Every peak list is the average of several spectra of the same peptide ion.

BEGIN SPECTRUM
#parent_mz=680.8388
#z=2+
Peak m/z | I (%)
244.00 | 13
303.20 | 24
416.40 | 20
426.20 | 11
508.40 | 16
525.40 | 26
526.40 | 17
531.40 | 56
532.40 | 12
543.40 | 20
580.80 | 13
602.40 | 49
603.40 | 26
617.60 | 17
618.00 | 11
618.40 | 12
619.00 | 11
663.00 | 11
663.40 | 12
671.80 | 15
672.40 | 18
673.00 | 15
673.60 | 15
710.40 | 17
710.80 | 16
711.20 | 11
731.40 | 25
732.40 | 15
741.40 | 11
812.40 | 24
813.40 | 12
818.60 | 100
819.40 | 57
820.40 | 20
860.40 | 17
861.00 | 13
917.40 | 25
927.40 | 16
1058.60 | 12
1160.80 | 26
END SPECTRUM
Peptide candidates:
* TVDQVSEADIQR: confident
Mods: none
Elemental formula: C55H93N17O23
Theoretical neutral mass: 1359.6630 Da
Fragment annotation: y2 (303.20); y3 (416.40); y4 (531.40); y5 (602.40); y6 (731.40); y7 (818.60); y8 (917.40); y10 (1160.80); y10++ (580.80); b5 (543.40); b10 (1058.60); b4-H2O (426.20); b5-H2O (525.40); b7-H2O (741.40); b8-H2O (812.40); b9-H2O (927.40); precursor-H2O++ (671.80); y4 isotope (532.40); y6 isotope (732.40); b8-H2O isotope (813.40); y7 isotope (819.40)

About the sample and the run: The sample was sourced from Danio rerio. The peptide ions were fragmented by CID. The fragment scans are low resolution (about ±0.5 m/z).